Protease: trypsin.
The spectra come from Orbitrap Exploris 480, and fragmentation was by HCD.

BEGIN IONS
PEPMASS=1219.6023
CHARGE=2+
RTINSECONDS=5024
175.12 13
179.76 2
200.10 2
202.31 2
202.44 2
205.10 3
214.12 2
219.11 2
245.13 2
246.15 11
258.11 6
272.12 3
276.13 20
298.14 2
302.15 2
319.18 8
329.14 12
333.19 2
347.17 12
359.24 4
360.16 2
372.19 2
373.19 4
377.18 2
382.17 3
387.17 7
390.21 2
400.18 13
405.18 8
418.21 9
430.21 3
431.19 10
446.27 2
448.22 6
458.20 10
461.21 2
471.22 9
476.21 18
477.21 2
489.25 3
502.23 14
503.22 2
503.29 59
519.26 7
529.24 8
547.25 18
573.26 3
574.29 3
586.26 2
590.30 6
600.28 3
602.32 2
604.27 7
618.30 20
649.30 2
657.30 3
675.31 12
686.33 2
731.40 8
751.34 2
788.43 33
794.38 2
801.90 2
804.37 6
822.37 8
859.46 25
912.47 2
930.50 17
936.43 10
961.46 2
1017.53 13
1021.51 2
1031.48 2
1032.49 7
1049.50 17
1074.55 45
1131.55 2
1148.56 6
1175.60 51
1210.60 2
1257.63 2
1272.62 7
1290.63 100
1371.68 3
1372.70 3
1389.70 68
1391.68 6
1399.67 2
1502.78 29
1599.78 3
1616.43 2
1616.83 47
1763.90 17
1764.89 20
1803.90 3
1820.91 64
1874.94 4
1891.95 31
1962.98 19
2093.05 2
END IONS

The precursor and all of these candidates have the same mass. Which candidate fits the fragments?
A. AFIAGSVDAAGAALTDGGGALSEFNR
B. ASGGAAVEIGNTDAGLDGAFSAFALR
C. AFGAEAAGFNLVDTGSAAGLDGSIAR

(C)
Per candidate, the matched b and y ions number 2 for A, 2 for B and 30 for C.

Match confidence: 99%
Peak annotations: y14 1290.63 | y15 1389.70 | y5 503.29 | y13 1175.60 | y17 1616.83 | y12 1074.55 | y8 788.43 | y20 1891.95 | y16 1502.78 | y9 859.46 | y18 isotope 1764.89 | b3 276.13 | b7 618.30 | y21 1962.98 | b6 547.25 | b5 476.21 | y10 930.50 | y18 1763.90 | b11 1049.50 | y1 175.12 | y11 1017.53 | b8 675.31 | b4 347.17 | int(GAEA) 329.14 | y2 246.15 | b5-H2O 458.20 | b10 936.43 | b9 822.37 | y7 731.40 | int(FGAE) 405.18 | b6-H2O 529.24 | a4 319.18 | y14-H2O 1272.62 | b11-NH3 1032.49 | a6 519.26 | a7 590.30 | b12 1148.56 | b9-H2O 804.37 | int(GAE) 258.11 | a5 448.22 | y3 359.24 | y20-NH3 1874.94 | int(AEA) 272.12 | b7-H2O 600.28 | y15-H2O 1371.68 | b8-H2O 657.30 | y17-NH3 1599.78 | y19-NH3 1803.90 | int(FG) 205.10 | b2 219.11 | y4 446.27 | precursor-H2O++ 1210.60 | a11 1021.51 | b12-NH3 1131.55 | int(AAG) 200.10 | a9 794.38